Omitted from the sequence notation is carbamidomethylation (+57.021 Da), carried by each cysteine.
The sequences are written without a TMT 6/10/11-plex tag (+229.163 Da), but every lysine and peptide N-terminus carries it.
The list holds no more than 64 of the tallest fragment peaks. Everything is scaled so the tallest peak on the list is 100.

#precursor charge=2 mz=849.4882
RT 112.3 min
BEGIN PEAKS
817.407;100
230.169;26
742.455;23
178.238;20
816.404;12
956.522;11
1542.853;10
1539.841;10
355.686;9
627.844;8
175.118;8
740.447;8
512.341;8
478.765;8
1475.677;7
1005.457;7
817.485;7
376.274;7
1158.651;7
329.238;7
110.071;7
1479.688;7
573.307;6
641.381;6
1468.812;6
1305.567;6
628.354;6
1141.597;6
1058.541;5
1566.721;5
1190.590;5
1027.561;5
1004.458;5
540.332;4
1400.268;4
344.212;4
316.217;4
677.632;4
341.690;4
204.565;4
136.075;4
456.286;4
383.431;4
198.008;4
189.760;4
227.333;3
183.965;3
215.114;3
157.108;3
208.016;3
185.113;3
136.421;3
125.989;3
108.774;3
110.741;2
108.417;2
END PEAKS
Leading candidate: GGPVTVTDANLVLGR - high, 99%
Modifications: only the fixed ones
Formula: C71[13C]4H129N20[15N]O23
Calculated mass: 1696.9675 Da
Mass error: -3.3 ppm
From protein: 5-oxoprolinase, ATP-hydrolysing (OPLAH, A0ABI7VT47)
Precursor neutral mass: 1696.962 Da
Residues whose order the peaks leave open: G1-G2, P3-V4, T7-D8, L11-G14
Labelled peaks:
m/z 157.11: y1-18
m/z 175.12: y1
m/z 215.11: y2-17
m/z 230.17: cleaved tag
m/z 316.22: a2
m/z 344.21: b2
m/z 512.34: a4
m/z 540.33: b4
m/z 641.38: b5
m/z 740.45: b6
m/z 742.46: y7
m/z 956.52: b8
m/z 1027.56: b9
m/z 1141.60: b10
m/z 1158.65: y11

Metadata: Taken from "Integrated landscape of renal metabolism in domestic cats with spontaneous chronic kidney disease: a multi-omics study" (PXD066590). The biological source of the sample is Felis catus. Recorded for this sample: material: kidney cortex. enzyme=trypsin. Instrument = Orbitrap Fusion Lumos.